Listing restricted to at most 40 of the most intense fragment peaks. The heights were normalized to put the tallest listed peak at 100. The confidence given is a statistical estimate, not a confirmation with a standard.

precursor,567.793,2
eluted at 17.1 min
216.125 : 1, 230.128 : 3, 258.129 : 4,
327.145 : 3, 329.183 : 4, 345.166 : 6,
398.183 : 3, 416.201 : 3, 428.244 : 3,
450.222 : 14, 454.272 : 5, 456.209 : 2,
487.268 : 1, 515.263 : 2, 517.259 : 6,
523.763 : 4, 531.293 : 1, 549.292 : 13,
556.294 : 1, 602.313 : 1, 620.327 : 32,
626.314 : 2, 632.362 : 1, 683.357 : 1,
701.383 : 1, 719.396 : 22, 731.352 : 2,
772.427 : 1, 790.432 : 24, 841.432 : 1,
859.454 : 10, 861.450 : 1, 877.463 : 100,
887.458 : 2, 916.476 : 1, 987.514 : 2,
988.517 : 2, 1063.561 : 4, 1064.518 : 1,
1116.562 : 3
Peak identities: 877.463 -> y9, 620.327 -> y6, 790.432 -> y8, 719.396 -> y7, 450.222 -> y4, 549.292 -> y5, 859.454 -> y9-18, 523.763 -> y10-17^2, 329.183 -> int SAVA, 230.128 -> a2, 398.183 -> b4-18, 327.145 -> b3-18, 515.263 -> b5, 701.383 -> y7-18, 772.427 -> y8-18, 487.268 -> a5, 602.313 -> y6-18
First choice: AWSAVAVSESK
Reliability: very strong
PTMs: none; Chemical formula: C50H79N13O17; Matched intensity: 81%; Bonds covered: 6 of 10; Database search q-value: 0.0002; Stretches of unproven order: A1-W2, S8-K11

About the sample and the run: The sample originates from Phytophthora nicotianae. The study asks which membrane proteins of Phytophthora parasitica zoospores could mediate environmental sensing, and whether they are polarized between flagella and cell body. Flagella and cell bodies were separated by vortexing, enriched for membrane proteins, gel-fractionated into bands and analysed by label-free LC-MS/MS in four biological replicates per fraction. The sample: material: zoospore cell body membrane fraction; time: zoospore stage; medium: V8 liquid medium, then 2% water agar for 7 days, zoospores released in water; extract: membrane-enriched (Mem-PER), SDS-PAGE gel band in-gel tryptic digest. The proteins were cleaved with trypsin. These spectra were measured on timsTOF Pro.